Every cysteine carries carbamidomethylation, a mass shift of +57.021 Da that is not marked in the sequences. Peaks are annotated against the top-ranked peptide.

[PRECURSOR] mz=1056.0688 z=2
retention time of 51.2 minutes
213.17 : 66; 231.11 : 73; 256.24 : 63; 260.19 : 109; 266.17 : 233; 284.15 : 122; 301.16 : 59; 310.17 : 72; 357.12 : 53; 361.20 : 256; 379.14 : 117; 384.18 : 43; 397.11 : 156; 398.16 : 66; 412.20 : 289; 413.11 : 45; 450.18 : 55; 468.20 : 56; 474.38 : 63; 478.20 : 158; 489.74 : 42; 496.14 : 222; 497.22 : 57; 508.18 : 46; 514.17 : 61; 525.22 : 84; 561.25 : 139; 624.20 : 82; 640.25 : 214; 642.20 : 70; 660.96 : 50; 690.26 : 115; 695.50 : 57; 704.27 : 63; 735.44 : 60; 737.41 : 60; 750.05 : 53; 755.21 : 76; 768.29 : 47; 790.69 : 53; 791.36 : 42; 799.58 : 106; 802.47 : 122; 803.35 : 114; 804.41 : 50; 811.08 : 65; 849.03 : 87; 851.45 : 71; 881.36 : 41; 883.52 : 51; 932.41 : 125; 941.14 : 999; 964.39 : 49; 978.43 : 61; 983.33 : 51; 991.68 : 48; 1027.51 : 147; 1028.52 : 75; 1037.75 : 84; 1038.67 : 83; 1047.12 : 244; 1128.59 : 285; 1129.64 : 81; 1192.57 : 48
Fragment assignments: 260.19: y2 +IK; 361.20: y3 +T; 474.38: y4 +I; 561.25: y5 +S; 690.26: y6 +E; 1027.51: y9 +SHL; 1128.59: y10 +T; 735.44: y13^2 +LDI; 799.58: y14^2 +Q; 849.03: y15^2 +V; 941.14: y17^2 +PS; 991.68: y18^2 +T; 231.11: b2 +ET; 514.17: b5 +PSV; 642.20: b6 +Q; 755.21: b7 +L; 983.33: b9 +DI; 213.17: b2-H2O; 310.17: b3-H2O; 397.11: b4-H2O; 496.14: b5-H2O; 624.20: b6-H2O; 737.41: b7-H2O; 1047.12: parent-H2O^2; 497.22: b5-H2O+i; 1028.52: y9+i; 1129.64: y10+i
Candidate sequences:
* ETPSVQLDITSHLESITIK	0.99
Modified residues: none
Chemical formula: C92H155N23O33
Calculated monoisotopic mass: 2110.1158 Da
Precursor error: +3.4 ppm
Intensity explained: 56%
Bonds covered: 13 of 18
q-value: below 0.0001
Residues the ladder does not order: P3-S4, D8-I9, S11-L13, I18-K19

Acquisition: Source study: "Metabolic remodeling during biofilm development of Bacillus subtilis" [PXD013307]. Biological source: Bacillus subtilis subsp. subtilis NCIB 3610 = ATCC 6051 = DSM 10. Conditions of this sample: strain: NCIB 3610; material: pellicle biofilm cells; time: 28 h. The proteins underwent trypsin digestion. The technique used to fragment the peptides was HCD. Fragment m/z values are accurate only to about 0.5.